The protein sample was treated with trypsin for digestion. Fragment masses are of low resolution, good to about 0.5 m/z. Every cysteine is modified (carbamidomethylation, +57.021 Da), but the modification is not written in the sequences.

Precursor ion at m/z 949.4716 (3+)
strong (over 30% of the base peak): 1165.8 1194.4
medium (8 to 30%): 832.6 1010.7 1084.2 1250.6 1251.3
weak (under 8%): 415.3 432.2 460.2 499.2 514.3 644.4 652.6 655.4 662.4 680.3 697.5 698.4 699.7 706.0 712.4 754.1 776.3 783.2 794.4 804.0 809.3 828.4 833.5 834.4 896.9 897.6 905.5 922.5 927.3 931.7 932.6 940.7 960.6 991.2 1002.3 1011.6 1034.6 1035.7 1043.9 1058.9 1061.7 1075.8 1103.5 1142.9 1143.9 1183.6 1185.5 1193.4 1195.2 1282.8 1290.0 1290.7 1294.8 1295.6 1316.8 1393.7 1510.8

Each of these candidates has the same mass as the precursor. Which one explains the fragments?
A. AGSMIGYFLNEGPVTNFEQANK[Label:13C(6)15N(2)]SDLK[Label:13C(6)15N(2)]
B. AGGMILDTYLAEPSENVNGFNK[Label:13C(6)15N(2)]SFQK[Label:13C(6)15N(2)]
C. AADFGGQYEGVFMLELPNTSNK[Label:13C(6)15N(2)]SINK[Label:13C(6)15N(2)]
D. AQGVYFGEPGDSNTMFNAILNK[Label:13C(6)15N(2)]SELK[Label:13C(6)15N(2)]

A.

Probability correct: 99%
Peak assignments:
y21^2: 1194.4
y20^2: 1165.8
y19^2: 1084.2
y18^2: 1010.7
y15^2: 832.6
y22^2: 1250.6
y22^3: 834.4
b11: 1183.6
y16^2: 896.9
y14^2: 804.0
y12^2: 706.0
b9: 940.7
b9-18: 922.5
b7: 680.3